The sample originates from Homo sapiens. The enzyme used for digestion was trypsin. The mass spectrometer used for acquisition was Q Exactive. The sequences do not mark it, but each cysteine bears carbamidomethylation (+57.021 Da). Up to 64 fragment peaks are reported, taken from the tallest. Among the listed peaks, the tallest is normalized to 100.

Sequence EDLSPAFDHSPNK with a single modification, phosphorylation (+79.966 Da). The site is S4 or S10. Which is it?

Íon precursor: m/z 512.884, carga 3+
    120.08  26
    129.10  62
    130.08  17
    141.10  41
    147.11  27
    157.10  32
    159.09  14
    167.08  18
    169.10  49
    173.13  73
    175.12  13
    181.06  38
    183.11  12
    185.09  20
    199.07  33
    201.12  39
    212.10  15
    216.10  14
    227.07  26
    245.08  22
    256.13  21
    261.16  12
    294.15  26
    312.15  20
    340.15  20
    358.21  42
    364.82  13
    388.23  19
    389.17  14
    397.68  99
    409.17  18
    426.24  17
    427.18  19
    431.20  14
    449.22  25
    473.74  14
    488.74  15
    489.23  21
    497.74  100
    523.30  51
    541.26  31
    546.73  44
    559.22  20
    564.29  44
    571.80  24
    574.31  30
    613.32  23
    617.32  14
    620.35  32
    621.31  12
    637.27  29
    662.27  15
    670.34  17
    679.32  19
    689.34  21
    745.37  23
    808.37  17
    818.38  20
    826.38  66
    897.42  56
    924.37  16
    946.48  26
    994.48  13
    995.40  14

The site is S10, that is, EDLSPAFDHS[Phospho]PNK. A fit to y9++ at 546.73, y7 at 924.37 and y8 at 995.40 is obtained with S10 and not with S4.

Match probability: 99%
Explained peaks:
  120.08 immonium F
  129.10 y1-H2O
  130.08 y1-NH3
  147.11 y1
  227.07 b2-H2O
  245.08 b2
  256.13 internal SPA
  261.16 y2
  340.15 b3-H2O
  358.21 y3
  427.18 b4-H2O
  431.20 internal PAFD
  449.22 y8-H3PO4++
  497.74 y9-H3PO4++
  541.26 y10-H3PO4++
  546.73 y9++
  564.29 y5-H3PO4
  679.32 y6-H3PO4
  826.38 y7-H3PO4
  897.42 y8-H3PO4
  924.37 y7
  994.48 y9-H3PO4
  995.40 y8